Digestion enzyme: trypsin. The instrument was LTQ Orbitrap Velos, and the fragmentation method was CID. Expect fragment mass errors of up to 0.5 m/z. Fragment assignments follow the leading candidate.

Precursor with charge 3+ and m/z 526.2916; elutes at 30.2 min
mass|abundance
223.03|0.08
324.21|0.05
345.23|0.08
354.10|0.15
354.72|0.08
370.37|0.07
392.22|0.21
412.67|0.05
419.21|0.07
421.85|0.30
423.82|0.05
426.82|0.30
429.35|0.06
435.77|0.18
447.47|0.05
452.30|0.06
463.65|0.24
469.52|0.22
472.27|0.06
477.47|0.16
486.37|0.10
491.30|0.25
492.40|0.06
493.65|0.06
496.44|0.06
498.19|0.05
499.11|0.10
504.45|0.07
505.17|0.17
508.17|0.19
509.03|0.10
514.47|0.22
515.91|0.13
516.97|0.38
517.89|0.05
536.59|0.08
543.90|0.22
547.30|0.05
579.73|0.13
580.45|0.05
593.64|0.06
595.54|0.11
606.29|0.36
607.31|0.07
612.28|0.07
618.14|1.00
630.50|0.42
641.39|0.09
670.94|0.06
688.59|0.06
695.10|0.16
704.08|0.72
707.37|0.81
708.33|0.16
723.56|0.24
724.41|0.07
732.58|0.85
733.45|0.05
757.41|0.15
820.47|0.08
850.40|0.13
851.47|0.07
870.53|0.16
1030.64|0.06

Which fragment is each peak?
ion	m/z
y4	392.22
y5 +V	491.30
y6 +D	606.29
y7 +T	707.37
y7^2	354.10
y8 +I	820.47
y10 +PL	1030.64
y10^2	515.91
y11^2 +K	579.73
y12^2 +T	630.50
y13^2 +M[+15.9949]	704.08
y14^2 +G	732.58
b4	419.21
b5 +K	547.30
b7 +PL	757.41
b8 +I	870.53
b8^2	435.77
b9^2 +T	486.37
b10^2 +D	543.90
y7-H2O^2	345.23
y13-H2O^2	695.10
y14-H2O^2	723.56
b7-H2O^2	370.37
b8-H2O^2	426.82
b9-H2O^2	477.47
y5+i	492.40
y6+i	607.31
y7+i	708.33

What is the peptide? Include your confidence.
LGM[+15.9949]TKPLITDVGSTK
Posterior probability: 99%

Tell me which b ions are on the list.
b4, b5, b7, b8, b9 and b10.

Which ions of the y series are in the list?
y4, y5, y6, y7, y8, y10, y11, y12, y13 and y14.

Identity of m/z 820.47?
The peak at m/z 820.47 comes from y8, that is, the last 8 residues (ITDVGSTK), charge 1+.

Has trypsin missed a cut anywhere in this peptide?
None.